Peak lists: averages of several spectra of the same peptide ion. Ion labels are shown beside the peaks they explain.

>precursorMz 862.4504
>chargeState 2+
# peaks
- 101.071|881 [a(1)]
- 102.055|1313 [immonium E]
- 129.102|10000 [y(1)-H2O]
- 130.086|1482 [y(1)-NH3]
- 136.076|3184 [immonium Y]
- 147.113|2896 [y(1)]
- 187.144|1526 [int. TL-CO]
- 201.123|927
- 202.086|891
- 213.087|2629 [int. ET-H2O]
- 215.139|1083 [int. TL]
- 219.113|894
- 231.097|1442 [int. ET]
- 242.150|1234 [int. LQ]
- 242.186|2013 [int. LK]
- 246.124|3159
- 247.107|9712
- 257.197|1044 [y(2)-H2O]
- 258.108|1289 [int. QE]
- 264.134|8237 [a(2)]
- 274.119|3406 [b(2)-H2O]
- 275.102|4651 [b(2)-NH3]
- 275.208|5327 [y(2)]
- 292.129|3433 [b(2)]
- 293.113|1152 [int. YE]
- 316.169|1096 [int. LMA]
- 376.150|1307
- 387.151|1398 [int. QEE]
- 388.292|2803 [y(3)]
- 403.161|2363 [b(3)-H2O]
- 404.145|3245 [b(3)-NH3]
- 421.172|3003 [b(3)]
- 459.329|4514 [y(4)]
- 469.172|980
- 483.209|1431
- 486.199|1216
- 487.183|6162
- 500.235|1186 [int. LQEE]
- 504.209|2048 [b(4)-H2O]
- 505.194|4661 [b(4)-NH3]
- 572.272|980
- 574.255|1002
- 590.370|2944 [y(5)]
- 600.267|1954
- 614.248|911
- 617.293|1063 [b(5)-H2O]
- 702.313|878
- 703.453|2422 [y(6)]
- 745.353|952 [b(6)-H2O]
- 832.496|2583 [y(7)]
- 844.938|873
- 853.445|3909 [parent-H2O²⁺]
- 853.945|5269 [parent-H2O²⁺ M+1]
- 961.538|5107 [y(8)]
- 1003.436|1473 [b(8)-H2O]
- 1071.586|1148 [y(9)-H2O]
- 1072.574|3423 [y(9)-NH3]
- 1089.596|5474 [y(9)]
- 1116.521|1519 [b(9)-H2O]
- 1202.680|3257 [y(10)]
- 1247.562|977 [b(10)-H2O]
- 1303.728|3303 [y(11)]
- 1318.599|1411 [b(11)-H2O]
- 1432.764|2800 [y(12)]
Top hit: QYETLQEELMALKK
Chance of being right: 99%
Other candidates: none in contention
Elemental formula: C76H126N18O25S; Cleavages seen: 12 of 13; From protein: Keratin, type I cytoskeletal 9 (KRT9, P35527); Residues: 277-290

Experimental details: The specimen is from Homo sapiens. Fragmentation = HCD.